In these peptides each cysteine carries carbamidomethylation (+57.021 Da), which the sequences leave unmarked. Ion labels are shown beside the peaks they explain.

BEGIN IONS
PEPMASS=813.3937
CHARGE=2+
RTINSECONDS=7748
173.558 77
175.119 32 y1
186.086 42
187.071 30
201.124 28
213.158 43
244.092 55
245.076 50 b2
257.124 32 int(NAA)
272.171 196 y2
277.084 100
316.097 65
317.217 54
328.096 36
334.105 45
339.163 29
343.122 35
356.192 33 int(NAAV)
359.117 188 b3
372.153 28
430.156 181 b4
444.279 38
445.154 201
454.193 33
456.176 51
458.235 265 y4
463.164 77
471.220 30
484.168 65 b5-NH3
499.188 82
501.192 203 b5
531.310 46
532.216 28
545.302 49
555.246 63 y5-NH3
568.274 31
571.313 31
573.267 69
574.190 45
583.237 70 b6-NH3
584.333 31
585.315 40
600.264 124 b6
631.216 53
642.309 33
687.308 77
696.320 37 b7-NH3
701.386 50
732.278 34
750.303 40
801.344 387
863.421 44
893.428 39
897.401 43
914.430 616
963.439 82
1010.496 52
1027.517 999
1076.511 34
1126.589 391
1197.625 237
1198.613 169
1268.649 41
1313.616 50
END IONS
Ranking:
1. DENAAVIINNNGEPR: 99%
Elemental formula: C66H108N22O26 | Monoisotopic mass: 1624.7805 Da | Mass error: -4.7 ppm | Protein: Large ribosomal subunit protein uL14 (rplN, A0A0V8RY17) | Position in protein: 80-94 | Cleavage: one end was not made by the enzyme

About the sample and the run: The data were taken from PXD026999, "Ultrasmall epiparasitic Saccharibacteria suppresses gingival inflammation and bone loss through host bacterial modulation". The sample was taken from Schaalia odontolytica. The sample: material: cell wall; medium: brain heart infusion (BHI) broth; time: 24 h growth; extract: mutanolysin-released cell wall proteins. Proteolysis: trypsin. Instrument | Orbitrap Fusion.